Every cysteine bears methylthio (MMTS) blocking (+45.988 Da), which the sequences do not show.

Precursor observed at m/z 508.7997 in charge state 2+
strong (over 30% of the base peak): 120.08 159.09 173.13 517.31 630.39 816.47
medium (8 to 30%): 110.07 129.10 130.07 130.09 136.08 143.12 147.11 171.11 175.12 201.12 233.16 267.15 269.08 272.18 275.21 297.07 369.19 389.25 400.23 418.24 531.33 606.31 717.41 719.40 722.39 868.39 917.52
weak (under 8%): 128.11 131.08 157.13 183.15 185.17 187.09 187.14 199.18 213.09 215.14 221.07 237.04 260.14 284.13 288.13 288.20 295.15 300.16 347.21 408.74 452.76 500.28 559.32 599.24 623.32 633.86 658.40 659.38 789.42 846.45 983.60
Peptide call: VTWLQTIR (prob. 0.99)
PTMs: none | Formula: C47H77N13O12 | Explained intensity: 36% | Cleavages seen: 7 of 7 | Species: Rattus norvegicus
Labelled peaks:
mz,ion
159.09,Imm-W
173.13,a2
175.12,y1
201.12,b2
288.20,y2
369.19,b3-H2O
389.25,y3
400.23,y6-NH3++
408.74,y6++
500.28,b4
517.31,y4
630.39,y5
816.47,y6
917.52,y7

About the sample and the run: The sample was sourced from Rattus norvegicus. Liver powder solubilised in 1% SDS, reduced with TCEP, alkylated with MMTS, SP4 cleanup, Lys-C/trypsin digestion, C18 desalting; 50 cm C18 nanoLC, 120 min gradient, Orbitrap Exploris 480 DDA with FAIMS (-40/-60 V). Recorded for this sample: strain: BXH6 recombinant inbred; material: liver; genotype: wild type. Digestion of the proteins employed trypsin. Recorded with HCD fragmentation (instrument: Orbitrap Exploris 480).